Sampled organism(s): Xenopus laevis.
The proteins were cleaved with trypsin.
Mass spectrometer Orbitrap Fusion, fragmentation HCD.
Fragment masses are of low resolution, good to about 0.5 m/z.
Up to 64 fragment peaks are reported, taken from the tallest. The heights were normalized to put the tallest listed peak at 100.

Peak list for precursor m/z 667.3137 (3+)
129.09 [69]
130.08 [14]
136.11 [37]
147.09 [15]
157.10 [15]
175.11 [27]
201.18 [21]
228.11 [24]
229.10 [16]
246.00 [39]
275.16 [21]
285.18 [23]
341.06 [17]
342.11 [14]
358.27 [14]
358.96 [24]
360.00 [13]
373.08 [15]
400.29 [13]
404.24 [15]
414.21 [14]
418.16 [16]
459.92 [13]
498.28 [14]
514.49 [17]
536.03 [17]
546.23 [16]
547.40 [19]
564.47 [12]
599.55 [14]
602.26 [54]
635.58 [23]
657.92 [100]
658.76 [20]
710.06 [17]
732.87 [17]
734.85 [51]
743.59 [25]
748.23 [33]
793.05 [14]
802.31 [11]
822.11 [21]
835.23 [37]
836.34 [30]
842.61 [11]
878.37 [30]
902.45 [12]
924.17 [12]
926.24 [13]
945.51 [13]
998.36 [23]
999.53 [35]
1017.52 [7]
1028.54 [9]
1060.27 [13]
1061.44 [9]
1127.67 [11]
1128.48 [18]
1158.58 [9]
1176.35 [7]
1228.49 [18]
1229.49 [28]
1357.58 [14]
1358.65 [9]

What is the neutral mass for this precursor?
1998.919 Da; that is (m/z − 1.00728) times 3.

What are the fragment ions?
y1 +K = 147.09; y2 +K = 275.16; y3 +E = 404.24; y5 +AA = 546.23; y7 +SD = 748.23; y8 +S = 835.23; y8++ = 418.16; y9 +Y = 998.36; y10++ +E = 564.47; y11 +T = 1228.49; y12 +E = 1357.58; y13++ +Q = 743.59; y14++ +V = 793.05; y16++ +LG = 878.37; b2 +MN = 246.00; b3 +L = 358.96; y1-H2O = 129.09; b3-H2O = 341.06; Y immonium = 136.11; y12 isotope = 1358.65

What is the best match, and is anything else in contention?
{"MNLGVQETEYSSDAAEKK": 0.99}

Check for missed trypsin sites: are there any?
Yes; the enzyme missed 1, after K17.

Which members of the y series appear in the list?
y1, y2, y3, y5, y7, y8, y9, y10, y11, y12, y13, y14 and y16.

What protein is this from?
Golgi-specific brefeldin A-resistance guanine nucleotide exchange factor 1 (gbf1.L, A0A8J1L5D9), residues 702 to 719; the same sequence is also encoded elsewhere (other genes: 1).

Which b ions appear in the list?
b2 and b3.